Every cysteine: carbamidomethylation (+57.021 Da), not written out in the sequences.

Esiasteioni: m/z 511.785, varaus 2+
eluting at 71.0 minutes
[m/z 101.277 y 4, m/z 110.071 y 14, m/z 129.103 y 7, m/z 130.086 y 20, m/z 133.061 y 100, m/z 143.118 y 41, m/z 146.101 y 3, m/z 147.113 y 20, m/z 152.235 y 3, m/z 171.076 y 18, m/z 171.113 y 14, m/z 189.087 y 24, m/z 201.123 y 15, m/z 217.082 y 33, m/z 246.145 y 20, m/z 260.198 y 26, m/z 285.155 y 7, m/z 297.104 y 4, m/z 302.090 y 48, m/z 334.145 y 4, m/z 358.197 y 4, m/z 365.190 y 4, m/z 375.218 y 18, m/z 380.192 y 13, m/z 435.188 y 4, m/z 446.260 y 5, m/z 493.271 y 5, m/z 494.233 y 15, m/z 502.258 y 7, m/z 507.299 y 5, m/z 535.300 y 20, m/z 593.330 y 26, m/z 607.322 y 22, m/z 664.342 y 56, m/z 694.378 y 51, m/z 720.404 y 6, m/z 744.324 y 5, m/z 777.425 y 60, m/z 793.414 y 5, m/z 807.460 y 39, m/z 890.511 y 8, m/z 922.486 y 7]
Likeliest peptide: AVNLHEIIN [99%]
Monoisotopic mass: 1021.5556 Da
Bond coverage: 6 of 8
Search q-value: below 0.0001
Protein: QueT transporter family protein (BSQ49_09020, A0A3Q8CCT4)
Order not shown by the fragments: A1-V2, L4-H5
Marked peaks: 110.071 is Imm-H, 133.061 is y1, 143.118 is a2, 171.113 is b2, 246.145 is y2, 285.155 is b3, 365.190 is int(NLH), 380.192 is int(LHE), 494.233 is int(NLHE), 535.300 is b5, 607.322 is y5-H2O, 664.342 is b6, 720.404 is y6-H2O, 777.425 is b7, 890.511 is b8
Looks chimeric with: TDITFGEIK [z=2] - 147.113 is y1, 217.082 is b2, 260.198 is y2, 446.260 is y4, 593.330 is y5, 694.378 is y6, 807.460 is y7, 922.486 is y8

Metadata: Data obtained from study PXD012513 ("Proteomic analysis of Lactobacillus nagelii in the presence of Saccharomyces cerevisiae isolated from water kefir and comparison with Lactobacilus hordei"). Conditions of this sample: organism: Liquorilactobacillus hordei; strain: TMW 1.1822; material: whole culture cells; treatment: none (single culture); time: 10 hour; medium: water kefir medium. Proteins were subjected to digestion with trypsin. Spectra were acquired by HCD fragmentation; the instrument was Q Exactive HF.